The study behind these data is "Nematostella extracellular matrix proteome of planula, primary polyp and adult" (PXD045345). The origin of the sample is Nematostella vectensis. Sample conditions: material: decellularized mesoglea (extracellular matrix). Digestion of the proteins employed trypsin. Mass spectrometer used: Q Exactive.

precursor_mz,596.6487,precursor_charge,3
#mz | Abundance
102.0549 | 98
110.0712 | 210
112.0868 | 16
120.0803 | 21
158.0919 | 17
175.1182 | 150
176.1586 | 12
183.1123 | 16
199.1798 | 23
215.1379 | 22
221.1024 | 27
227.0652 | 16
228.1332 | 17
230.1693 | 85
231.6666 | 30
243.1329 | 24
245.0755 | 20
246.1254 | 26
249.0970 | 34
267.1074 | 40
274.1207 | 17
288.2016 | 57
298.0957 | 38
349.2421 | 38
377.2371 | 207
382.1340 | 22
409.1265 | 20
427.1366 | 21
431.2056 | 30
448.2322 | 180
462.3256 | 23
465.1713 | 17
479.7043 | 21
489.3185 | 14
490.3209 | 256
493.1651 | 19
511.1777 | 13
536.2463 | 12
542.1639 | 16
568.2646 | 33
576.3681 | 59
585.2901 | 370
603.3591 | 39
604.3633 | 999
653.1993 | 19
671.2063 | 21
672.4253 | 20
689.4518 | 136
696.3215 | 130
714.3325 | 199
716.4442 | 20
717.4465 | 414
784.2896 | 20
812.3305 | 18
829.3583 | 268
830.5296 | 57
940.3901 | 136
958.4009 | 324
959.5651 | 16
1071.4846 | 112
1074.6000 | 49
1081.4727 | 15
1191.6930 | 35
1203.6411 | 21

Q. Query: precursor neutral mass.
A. 1786.924 Da. Working: subtract the proton mass 1.00728 from the m/z, then multiply by 3.

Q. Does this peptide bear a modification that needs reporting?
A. Yes, the peptide carries a TMT 6/10/11-plex tag on the N-terminus and carbamidomethylation on C10.

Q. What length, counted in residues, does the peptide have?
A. 12 residues long.

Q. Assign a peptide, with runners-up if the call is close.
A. (+229.16)-FLNLLEDEHC(+57.02)LR, near certain, 99%

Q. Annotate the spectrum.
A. 604.3633 [b3], 717.4465 [b4], 585.2901 [y4], 958.4009 [y7], 829.3583 [y6], 490.3209 [b2], 110.0712 [H immonium], 377.2371 [b1], 714.3325 [y5], 448.2322 [y3], 175.1182 [y1], 689.4518 [a4], 940.3901 [y7-H2O], 696.3215 [y5-H2O], 1071.4846 [y8], 102.0549 [E immonium], 230.1693 [cleaved tag], 576.3681 [a3], 288.2016 [y2], 830.5296 [b5], 1074.6000 [b7], 267.1074 [int(EH)], 349.2421 [a1], 298.0957 [int(HC(+57.02))], 249.0970 [int(EH-H2O)], 568.2646 [y4-NH3], 431.2056 [y3-NH3], 246.1254 [int(C(+57.02)L-CO)], 243.1329 [int(LE)], 462.3256 [a2], 382.1340 [int(DEH)], 215.1379 [int(LE-CO)], 479.7043 [y7++], 1203.6411 [b8], 427.1366 [int(EHC(+57.02))], 120.0803 [F immonium], 409.1265 [int(EHC(+57.02)-H2O)], 245.0755 [int(ED)], 812.3305 [y6-NH3], 228.1332 [int(LN)], 158.0919 [y1-NH3], 274.1207 [int(C(+57.02)L)], 542.1639 [int(DEHC(+57.02))], 959.5651 [b6], 227.0652 [int(ED-H2O)], 112.0868 [R-NH3 immonium], 511.1777 [int(EDEH)], 536.2463 [y8++]

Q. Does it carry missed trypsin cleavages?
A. No, none.

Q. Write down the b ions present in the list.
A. b1, b2, b3, b4, b5, b6, b7 and b8.